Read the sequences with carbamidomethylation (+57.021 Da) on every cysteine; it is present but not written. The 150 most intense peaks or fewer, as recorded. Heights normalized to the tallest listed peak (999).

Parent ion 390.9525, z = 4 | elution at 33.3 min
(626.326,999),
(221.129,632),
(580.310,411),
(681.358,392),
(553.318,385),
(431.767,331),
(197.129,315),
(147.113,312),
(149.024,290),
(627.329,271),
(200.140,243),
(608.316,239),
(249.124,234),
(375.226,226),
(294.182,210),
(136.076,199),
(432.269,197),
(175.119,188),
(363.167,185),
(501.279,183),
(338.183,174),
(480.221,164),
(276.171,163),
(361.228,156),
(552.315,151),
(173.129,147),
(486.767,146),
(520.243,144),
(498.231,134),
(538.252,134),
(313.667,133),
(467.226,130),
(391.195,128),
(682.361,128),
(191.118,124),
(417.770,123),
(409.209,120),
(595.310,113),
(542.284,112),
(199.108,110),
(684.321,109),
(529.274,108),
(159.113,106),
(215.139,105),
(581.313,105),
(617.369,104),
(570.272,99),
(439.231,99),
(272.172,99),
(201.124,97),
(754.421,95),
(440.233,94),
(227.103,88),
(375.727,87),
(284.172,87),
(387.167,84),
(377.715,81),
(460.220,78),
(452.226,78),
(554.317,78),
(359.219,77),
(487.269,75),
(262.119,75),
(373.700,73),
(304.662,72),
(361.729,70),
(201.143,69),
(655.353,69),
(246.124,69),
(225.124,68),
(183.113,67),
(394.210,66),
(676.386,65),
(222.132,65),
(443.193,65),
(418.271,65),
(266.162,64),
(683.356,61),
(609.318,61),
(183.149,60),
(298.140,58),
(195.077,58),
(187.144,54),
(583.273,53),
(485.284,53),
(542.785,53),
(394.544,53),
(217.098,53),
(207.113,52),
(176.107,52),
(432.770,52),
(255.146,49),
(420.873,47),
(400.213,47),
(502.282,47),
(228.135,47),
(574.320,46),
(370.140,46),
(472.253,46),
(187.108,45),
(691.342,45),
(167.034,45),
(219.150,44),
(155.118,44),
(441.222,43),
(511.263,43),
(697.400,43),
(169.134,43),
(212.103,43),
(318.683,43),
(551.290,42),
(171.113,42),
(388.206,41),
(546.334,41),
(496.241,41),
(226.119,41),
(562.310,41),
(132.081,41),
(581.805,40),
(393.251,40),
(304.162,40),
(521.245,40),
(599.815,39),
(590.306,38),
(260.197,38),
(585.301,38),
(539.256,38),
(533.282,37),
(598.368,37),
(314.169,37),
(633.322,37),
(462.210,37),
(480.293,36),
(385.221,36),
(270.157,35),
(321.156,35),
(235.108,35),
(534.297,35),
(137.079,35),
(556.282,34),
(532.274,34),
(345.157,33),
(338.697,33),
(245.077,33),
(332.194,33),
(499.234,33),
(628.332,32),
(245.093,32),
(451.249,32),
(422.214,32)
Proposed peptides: {"TFNPEAFKPGSTHK": "99%"}
PTMs: none | Error: +4.9 ppm | Share of listed intensity explained: 31% | Bond coverage: 12 of 13 | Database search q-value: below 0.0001 | Precursor neutral mass: 1559.781 Da | Residues whose order the peaks leave open: T1-F2
Peak identities: y1 147.113, y2 284.172, y3 385.221, y4 472.253, y5 529.274, y6 626.326, y6 2+ 313.667, y7 754.421, y7 2+ 377.715, y8 2+ 451.249, y9 2+ 486.767, y10 2+ 551.290, y11 2+ 599.815, y11 3+ 400.213, b2 249.124, b3 363.167, b4 460.220, y2-H2O 266.162, y5-H2O 511.263, y6-H2O 608.316, y6-H2O 2+ 304.662, y10-H2O 2+ 542.284, b3-H2O 345.157, b4-NH3 443.193, a2 221.129, int PEA 298.140, int PGSTH 480.221, a2 M+1 222.132, y6 2+ M+1 314.169, y9 2+ M+1 487.269, y10-H2O 2+ M+1 542.785, y6-H2O M+1 609.318, y6 M+1 627.329, y6 M+2 628.332

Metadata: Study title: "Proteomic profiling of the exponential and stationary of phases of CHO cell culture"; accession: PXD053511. The sample was obtained from Cricetulus griseus. Cells treated briefly with cycloheximide, pelleted, RIPA lysis with sonication, semi-automated SP3 tryptic digestion; nano-LC C18 (50 cm PepMap) 140 min gradient, Orbitrap Eclipse positive-mode DDA with HCD, Orbitrap MS2. The sample: strain: CHO-K1GS (non-antibody producing); material: cell pellet; medium: CD FortiCHO with 4 mM L-glutamine; treatment: cycloheximide before harvest; dose: 100 µg/ml for 5 min; time: 96 h (exponential phase). The digest was prepared with trypsin. Tandem mass spectra were obtained on Orbitrap Eclipse by means of HCD fragmentation.